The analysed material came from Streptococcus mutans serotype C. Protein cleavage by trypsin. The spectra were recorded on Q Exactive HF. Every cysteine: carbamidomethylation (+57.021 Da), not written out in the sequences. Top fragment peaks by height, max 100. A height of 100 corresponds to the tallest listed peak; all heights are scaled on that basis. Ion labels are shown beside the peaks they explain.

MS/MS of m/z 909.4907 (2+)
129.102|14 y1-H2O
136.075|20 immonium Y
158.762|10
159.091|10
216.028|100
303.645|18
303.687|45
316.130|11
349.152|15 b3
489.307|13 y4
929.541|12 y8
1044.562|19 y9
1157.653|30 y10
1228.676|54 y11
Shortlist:
#1 YGQQLALDNVNLTIQK, 90%
Elemental formula: C80H132N22O26 | Calculated mass: 1816.9683 Da | Error: -0.8 ppm | Intensity explained: 48% | Cleavages seen: 6 of 15 | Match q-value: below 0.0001 | Residues whose order the peaks leave open: Y1-Q3, Q4-L5, N9-L12, T13-K16